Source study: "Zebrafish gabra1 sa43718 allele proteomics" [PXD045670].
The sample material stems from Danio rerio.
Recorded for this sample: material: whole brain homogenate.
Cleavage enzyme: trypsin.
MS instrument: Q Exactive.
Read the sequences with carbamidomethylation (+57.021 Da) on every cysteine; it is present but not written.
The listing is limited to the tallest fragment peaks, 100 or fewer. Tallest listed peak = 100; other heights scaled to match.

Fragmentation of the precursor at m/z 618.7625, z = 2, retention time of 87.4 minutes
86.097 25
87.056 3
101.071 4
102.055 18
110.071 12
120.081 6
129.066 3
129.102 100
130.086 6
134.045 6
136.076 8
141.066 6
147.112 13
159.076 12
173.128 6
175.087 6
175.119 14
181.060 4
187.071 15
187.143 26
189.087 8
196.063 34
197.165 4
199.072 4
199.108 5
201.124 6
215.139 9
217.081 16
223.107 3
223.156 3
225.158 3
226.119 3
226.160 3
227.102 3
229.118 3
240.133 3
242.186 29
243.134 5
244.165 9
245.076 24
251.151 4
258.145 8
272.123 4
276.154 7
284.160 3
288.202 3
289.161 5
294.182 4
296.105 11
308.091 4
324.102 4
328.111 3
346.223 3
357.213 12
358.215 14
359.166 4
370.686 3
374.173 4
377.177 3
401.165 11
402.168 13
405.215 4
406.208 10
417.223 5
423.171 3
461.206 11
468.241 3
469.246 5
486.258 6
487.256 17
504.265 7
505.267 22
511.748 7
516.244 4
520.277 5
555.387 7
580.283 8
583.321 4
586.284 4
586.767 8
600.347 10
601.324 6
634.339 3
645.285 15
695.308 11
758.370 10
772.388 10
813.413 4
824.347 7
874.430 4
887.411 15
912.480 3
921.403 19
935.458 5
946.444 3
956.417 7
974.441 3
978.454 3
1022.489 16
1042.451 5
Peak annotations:
175.119,y1 +R
289.161,y3 +GG
417.223,y4 +Q
580.283,y5 +Y
695.308,y6 +D
824.347,y7 +E
921.403,y8 +P
461.206,y8²⁺
187.071,b2 +GE
159.076,a2
101.071,Q immonium
102.055,E immonium
136.076,Y immonium
Proposed peptides: {"GEEPEDYQGGR": "90%"}
Calculated monoisotopic mass: 1235.5055 Da
Share of listed intensity explained: 15%
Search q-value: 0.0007
Residues the ladder does not order: G1-E2